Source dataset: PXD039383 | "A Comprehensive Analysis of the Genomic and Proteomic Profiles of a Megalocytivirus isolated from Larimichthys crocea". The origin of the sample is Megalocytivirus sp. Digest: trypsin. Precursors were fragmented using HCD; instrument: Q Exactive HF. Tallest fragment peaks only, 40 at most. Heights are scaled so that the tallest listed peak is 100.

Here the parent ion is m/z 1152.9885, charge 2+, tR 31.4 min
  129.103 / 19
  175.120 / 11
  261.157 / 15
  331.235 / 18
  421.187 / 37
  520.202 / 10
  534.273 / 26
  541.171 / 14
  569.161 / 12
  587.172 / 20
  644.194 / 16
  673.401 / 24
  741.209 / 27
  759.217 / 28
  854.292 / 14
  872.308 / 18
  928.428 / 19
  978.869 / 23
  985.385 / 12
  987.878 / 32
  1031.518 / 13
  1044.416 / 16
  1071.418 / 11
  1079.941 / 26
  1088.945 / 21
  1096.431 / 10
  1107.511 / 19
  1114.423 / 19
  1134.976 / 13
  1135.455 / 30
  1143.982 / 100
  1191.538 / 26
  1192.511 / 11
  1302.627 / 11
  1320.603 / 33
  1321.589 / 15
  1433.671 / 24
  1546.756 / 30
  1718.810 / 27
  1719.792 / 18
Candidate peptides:
1) EC(cam)C(cam)HGDLLEC(cam)AD(cam)DRADLAK, 0.35
2) EC(cam)C(cam)HGDLLEC(cam)ADD(cam)RADLAK, 0.35
3) something else, 0.30
Neutral mass: 2303.962 Da
Ions assigned under the best match: 331.235 (y3); 673.401 (y6); 1031.518 (y9); 1191.538 (y10); 1320.603 (y11); 1433.671 (y12); 1546.756 (y13); 1718.810 (y15); 928.428 (y16^2); 587.172 (b4); 644.194 (b5); 759.217 (b6); 872.308 (b7); 985.385 (b8); 1114.423 (b9); 987.878 (b16^2); 1044.416 (b17^2); 1079.941 (b18^2); 129.103 (y1-18); 569.161 (b4-18); 741.209 (b6-18); 854.292 (b7-18); 1096.431 (b9-18); 978.869 (b16-18^2); 1071.418 (b18-17^2); 1143.982 (prec-18^2)